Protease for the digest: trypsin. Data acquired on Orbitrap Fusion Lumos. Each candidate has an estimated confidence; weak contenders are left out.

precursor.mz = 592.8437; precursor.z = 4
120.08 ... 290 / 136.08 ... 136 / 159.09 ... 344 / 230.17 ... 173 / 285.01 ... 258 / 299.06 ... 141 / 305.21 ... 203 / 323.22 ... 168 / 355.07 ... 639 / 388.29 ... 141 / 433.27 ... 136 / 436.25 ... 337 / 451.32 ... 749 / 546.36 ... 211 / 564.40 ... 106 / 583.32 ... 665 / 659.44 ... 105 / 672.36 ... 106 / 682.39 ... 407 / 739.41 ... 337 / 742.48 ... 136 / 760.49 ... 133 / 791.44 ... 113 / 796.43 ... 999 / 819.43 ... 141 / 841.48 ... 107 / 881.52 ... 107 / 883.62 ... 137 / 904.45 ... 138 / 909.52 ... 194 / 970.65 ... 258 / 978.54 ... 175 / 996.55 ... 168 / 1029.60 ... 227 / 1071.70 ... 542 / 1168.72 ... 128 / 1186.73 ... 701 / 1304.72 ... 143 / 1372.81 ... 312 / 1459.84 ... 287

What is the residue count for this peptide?
13 residues.

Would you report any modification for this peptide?
Yes. To report: a TMTpro tag on the N-terminus, a TMTpro tag on K12 and a TMTpro tag on K13.

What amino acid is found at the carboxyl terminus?
Lysine, written K.

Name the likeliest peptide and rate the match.
(+304.21)-MFVGGLSWDTSK(+304.21)K(+304.21) (99%)

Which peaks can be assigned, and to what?
796.43 = b5, 451.32 = y1, 1186.73 = y5, 583.32 = b2, 1071.70 = y4, 682.39 = b3, 159.09 = immonium W, 739.41 = b4, 436.25 = b1, 1372.81 = y6, 120.08 = immonium F, 1459.84 = y7, 970.65 = y3, 305.21 = whole tag, 909.52 = b6, 978.54 = b7-H2O, 996.55 = b7, 883.62 = y2, 1168.72 = y5-H2O, 881.52 = a6

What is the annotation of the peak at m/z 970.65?
The ion observed at m/z 970.65 is y3. It represents the last 3 residues (SKK), charge 1+.